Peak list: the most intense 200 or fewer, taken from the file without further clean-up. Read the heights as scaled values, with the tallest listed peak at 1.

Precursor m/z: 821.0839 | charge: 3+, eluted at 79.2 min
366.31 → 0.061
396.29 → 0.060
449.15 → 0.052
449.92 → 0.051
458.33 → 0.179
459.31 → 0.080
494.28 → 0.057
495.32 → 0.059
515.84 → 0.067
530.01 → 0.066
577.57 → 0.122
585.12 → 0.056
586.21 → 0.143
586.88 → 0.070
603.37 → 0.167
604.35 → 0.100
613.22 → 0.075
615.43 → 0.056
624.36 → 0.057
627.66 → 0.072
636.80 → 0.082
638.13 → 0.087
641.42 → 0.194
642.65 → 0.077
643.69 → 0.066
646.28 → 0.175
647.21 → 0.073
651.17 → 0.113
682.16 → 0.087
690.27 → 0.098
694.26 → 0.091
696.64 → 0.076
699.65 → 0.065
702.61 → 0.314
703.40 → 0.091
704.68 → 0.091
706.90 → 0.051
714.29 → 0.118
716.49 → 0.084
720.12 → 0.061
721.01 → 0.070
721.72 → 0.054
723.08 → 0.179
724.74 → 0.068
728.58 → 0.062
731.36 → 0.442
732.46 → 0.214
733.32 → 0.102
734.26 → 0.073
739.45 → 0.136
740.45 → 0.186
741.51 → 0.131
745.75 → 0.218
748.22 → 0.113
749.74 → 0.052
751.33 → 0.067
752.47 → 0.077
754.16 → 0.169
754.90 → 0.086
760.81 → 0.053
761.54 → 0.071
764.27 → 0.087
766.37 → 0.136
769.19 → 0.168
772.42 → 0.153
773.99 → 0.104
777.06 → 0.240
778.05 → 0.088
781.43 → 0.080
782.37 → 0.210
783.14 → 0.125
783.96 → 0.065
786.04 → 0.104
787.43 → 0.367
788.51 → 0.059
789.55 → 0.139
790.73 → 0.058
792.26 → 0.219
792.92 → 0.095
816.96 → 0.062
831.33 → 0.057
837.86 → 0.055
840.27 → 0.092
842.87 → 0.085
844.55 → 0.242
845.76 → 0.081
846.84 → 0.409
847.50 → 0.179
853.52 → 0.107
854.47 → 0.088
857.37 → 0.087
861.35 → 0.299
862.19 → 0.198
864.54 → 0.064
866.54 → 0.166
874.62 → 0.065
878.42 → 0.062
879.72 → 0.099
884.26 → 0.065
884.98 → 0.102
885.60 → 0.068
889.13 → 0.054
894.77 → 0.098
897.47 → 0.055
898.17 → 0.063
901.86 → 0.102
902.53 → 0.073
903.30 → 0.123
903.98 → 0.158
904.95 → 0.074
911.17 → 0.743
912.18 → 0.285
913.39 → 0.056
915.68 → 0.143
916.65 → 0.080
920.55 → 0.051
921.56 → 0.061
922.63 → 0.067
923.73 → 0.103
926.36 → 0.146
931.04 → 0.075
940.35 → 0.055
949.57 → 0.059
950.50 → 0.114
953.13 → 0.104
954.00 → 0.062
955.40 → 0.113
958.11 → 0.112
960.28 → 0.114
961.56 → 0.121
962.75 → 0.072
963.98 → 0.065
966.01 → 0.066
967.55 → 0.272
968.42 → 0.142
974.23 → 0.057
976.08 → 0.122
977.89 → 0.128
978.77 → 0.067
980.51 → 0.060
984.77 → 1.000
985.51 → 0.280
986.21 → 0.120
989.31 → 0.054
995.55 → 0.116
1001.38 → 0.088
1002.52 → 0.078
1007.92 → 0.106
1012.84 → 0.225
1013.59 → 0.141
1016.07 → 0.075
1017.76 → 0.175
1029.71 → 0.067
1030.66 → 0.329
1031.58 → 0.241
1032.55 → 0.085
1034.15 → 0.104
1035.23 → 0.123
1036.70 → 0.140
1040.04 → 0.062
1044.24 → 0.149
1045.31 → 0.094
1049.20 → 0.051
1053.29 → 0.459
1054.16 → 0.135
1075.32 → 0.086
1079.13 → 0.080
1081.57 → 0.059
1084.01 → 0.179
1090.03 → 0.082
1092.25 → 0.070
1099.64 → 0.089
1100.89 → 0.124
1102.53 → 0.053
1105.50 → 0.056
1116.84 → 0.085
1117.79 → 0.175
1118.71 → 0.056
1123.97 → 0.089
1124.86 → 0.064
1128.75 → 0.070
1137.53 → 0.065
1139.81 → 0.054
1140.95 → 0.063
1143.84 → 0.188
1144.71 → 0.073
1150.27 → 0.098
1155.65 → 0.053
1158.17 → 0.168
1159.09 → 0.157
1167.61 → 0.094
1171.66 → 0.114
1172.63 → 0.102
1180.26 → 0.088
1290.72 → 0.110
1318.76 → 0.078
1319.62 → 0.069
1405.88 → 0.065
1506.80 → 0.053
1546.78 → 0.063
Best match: LNEHFVNTTDFLDAIKNNLDK, very strong
Formula: C109H169N29O36; Theoretical neutral mass: 2460.2285 Da; Mass error: +0.6 ppm; Matched intensity: 27%; Bonds covered: 16 of 20; Protein: Isocitrate dehydrogenase [NADP] (IDH2, A0A1D5P8I7); Protein's organism: Gallus gallus; Precursor neutral mass: 2460.230 Da; Residues whose order the peaks leave open: L1-N2, N7-T8, N17-L19
Fragment ions: 603.37 (y5); 731.36 (y6 +K); 844.55 (y7 +I); 915.68 (y8 +A); 1030.66 (y9 +D); 1290.72 (y11 +FL); 1405.88 (y12 +D); 1506.80 (y13 +T); 754.16 (y13^2); 911.17 (y16^2 +VNT); 984.77 (y17^2 +F); 1053.29 (y18^2 +H); 702.61 (y18^3); 1117.79 (y19^2 +E); 494.28 (b4); 641.42 (b5 +F); 740.45 (b6 +V); 1171.66 (b10); 1318.76 (b11 +F); 716.49 (b12^2 +L); 1546.78 (b13 +D); 773.99 (b13^2); 1100.89 (b19^2); 1158.17 (b20^2 +D); 624.36 (b5-NH3); 1044.24 (b18^2 or y18-H2O^2); 732.46 (y6+i); 916.65 (y8+i); 1031.58 (y9+i); 1172.63 (b10+i); 1319.62 (b11+i)

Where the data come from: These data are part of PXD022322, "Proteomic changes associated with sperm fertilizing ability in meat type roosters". Source organism: Gallus gallus. Experimental condition: material: spermatozoa. Digestion enzyme: trypsin. The spectra were recorded on LTQ Orbitrap Velos. Fragment masses are of low resolution, good to about 0.5 m/z.